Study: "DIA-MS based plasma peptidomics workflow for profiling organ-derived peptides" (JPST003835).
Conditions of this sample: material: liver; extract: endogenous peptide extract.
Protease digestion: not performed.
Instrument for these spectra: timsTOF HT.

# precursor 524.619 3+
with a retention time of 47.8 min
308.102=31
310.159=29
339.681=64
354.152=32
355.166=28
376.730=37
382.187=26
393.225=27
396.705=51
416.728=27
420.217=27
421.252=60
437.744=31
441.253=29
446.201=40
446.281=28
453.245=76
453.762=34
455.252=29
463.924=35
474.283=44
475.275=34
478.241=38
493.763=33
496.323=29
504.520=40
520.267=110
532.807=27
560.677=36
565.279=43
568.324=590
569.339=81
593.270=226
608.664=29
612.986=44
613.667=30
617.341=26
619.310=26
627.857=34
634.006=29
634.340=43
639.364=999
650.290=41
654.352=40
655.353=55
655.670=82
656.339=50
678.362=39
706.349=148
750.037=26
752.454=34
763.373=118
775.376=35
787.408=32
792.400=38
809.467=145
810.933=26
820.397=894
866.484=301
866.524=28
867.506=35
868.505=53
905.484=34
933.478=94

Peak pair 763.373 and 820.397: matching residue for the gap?
It works out to 57.024, which fits glycine (G) (residue mass 57.021).

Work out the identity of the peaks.
376.730: y(6)^2
382.187: b(7)^2
421.252: y(3)
446.201: b(4)
474.283: internal AFRV
493.763: b(10)-18^2
568.324: y(4)
593.270: b(5)
639.364: y(5)
654.352: b(12)^2
706.349: b(6)
752.454: y(6)
763.373: b(7)
792.400: a(8)
809.467: y(7)
820.397: b(8)
866.484: y(8)
905.484: a(9)
933.478: b(9)

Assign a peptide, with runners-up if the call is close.
SSRDFLGGLAFRVF - 99%

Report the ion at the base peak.
That peak, m/z 639.364, is y(5): the last 5 residues (AFRVF), charge 1+.

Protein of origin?
Phenylalanine-4-hydroxylase (Pah, P16331), residues 250 to 263.

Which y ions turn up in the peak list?
y3, y4, y5, y6, y7 and y8.